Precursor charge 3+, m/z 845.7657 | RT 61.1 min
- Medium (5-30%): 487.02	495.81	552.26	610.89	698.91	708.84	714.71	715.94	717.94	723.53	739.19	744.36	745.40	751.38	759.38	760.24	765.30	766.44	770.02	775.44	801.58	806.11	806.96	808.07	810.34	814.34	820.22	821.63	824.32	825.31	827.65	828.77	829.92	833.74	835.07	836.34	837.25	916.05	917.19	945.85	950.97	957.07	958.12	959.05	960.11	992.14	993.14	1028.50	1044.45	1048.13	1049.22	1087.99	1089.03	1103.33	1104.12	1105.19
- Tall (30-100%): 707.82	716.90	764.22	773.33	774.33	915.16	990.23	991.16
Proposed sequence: FFLSHSVVMGPTEIPSQSTETIK, 0.90
Calculated mass: 2534.2727 Da
Precursor mass error: +1.0 ppm
Order not shown by the fragments: F1-V8, P11-E13, P15-E20, T21-K23
Peak identities:
495.81 y9++
552.26 y10++
707.82 b13-H2O++
715.94 y13++
716.90 b13++
744.36 y14++
773.33 b14++
810.34 y15++
990.23 y9+
991.16 y9+ isotope
1087.99 b20++

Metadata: The protease here was trypsin. The fragments were produced by CID. Expect fragment mass errors of up to 0.5 m/z.